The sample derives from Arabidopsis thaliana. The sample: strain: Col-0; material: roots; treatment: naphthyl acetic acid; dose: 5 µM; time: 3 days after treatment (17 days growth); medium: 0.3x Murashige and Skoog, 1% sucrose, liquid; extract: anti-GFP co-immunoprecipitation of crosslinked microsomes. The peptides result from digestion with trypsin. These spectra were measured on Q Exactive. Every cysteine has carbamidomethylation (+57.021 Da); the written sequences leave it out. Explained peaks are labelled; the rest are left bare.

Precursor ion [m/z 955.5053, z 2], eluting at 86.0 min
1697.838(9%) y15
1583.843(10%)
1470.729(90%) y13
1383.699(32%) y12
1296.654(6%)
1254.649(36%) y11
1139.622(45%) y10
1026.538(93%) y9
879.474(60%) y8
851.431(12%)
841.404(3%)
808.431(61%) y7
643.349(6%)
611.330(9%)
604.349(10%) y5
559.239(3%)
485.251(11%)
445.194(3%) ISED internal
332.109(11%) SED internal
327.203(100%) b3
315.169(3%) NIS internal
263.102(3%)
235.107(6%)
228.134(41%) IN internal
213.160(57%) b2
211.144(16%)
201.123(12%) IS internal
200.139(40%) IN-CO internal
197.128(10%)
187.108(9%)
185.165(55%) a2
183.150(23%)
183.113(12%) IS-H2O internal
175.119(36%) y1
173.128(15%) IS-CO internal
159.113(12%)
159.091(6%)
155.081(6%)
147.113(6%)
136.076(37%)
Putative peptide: VINISEDIFAGFNTTLR
Reliability: 99%
Mods: none
Monoisotopic mass: 1908.9945 Da
Precursor error: +0.8 ppm
Explained intensity: 81%
Observed mass: 1908.996 Da
Residues whose order the peaks leave open: V1-I2, G11-F12, N13-L16